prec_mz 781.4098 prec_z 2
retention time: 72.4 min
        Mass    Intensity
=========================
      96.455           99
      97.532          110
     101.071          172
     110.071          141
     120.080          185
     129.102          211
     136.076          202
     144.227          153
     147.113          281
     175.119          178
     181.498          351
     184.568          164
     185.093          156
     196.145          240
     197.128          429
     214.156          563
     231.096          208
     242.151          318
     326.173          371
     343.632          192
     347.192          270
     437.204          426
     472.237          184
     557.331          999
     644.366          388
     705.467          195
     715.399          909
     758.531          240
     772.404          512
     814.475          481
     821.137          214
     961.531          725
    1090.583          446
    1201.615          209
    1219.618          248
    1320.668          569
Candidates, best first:
- QLTEEFVASPLAEK - 99%
Elemental formula: C70H112N16O24; Error: +1.0 ppm; Matched intensity: 72%; Bonds covered: 10 of 13; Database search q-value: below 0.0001; From protein: Uncharacterized protein (TGME49_213010, S8GRI2); Species: Toxoplasma gondii; Residues the ladder does not order: Q1-L2, P10-L11, A12-E13
Annotated peaks: y1 (147.113) | y3 (347.192) | y5 (557.331) | y6 (644.366) | y7 (715.399) | y8 (814.475) | y9 (961.531) | y10 (1090.583) | y11 (1219.618) | y12 (1320.668) | b2 (242.151) | b4 (472.237) | y1-H2O (129.102) | y11-H2O (1201.615) | b3-NH3 (326.173) | a1 (101.071) | a2 (214.156) | prec-H2O++ (772.404) | SP internal (185.093) | TE internal (231.096) | immonium F (120.080)

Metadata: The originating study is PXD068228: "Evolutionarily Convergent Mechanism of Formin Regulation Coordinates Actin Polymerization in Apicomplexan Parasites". The sample was taken from Toxoplasma gondii ME49. Digest: trypsin. Measured on Orbitrap Eclipse.